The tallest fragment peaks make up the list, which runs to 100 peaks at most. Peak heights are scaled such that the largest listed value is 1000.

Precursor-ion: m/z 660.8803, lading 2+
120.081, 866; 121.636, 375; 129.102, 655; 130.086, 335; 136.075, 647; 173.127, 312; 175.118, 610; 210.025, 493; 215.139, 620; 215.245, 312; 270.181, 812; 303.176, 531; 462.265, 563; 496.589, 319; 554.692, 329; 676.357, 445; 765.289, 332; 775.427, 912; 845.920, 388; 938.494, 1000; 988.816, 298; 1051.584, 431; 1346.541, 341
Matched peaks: 136.075 is imm(Y), 175.118 is y1, 270.181 is b3, 462.265 is y4, 676.357 is y6, 775.427 is y7, 938.494 is y8, 1051.584 is y9
Possible peptides:
* LGVLYVVDSVTR: high
Monoisotopic mass: 1319.7449 Da
Matched intensity: 45%
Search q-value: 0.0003
Source protein: CID domain-containing protein (ASPBRDRAFT_272285, A0A1L9UCK1)
Observed mass: 1319.746 Da

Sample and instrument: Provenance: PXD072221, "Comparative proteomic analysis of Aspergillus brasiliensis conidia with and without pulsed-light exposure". Material from Aspergillus brasiliensis CBS 101740 was analysed. Experimental condition: strain: CBS 101740; material: conidia; treatment: untreated control; dose: 0 J/cm2. Protease used: trypsin. Instrument used: Q Exactive HF.